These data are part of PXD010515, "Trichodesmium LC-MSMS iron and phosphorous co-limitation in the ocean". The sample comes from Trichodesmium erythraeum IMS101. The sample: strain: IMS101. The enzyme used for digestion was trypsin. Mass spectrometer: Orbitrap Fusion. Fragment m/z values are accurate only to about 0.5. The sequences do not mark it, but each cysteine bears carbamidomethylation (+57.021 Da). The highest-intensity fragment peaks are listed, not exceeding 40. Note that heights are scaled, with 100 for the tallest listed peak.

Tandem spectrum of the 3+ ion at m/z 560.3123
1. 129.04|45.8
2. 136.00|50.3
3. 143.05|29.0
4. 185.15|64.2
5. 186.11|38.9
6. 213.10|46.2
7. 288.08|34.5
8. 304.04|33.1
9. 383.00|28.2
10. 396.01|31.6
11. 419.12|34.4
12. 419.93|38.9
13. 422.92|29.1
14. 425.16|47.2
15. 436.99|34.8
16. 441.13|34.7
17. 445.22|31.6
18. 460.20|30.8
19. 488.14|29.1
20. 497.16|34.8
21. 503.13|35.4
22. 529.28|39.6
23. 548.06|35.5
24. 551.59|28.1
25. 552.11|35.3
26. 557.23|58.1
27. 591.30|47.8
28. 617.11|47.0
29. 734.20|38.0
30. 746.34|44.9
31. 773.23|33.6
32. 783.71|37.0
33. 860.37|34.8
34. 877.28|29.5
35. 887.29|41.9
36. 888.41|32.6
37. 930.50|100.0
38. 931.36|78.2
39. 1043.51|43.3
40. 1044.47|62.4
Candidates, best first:
1. IVANTHIANTEVQIR 0.90
Modifications: none
Formula: C72H123N23O23
Calculated monoisotopic mass: 1677.9162 Da
Share of listed intensity explained: 27%
Protein match: Uncharacterized protein (Tery_3403, Q10Z20)
Protein positions: 33-47
Ion assignments:
1. 129.04|45.8 [?]
2. 136.00|50.3 [?]
3. 143.05|29.0 [b3 2+]
4. 185.15|64.2 [a2]
5. 186.11|38.9 [?]
6. 213.10|46.2 [b2]
7. 288.08|34.5 [y2]
8. 304.04|33.1 [?]
9. 383.00|28.2 [?]
10. 396.01|31.6 [?]
11. 419.12|34.4 [?]
12. 419.93|38.9 [?]
13. 422.92|29.1 [?]
14. 425.16|47.2 [?]
15. 436.99|34.8 [?]
16. 441.13|34.7 [?]
17. 445.22|31.6 [?]
18. 460.20|30.8 [?]
19. 488.14|29.1 [?]
20. 497.16|34.8 [?]
21. 503.13|35.4 [?]
22. 529.28|39.6 [?]
23. 548.06|35.5 [?]
24. 551.59|28.1 [?]
25. 552.11|35.3 [?]
26. 557.23|58.1 [?]
27. 591.30|47.8 [y10 2+]
28. 617.11|47.0 [?]
29. 734.20|38.0 [y13 2+]
30. 746.34|44.9 [?]
31. 773.23|33.6 [?]
32. 783.71|37.0 [y14 2+]
33. 860.37|34.8 [?]
34. 877.28|29.5 [?]
35. 887.29|41.9 [?]
36. 888.41|32.6 [?]
37. 930.50|100.0 [y8]
38. 931.36|78.2 [?]
39. 1043.51|43.3 [y9]
40. 1044.47|62.4 [?]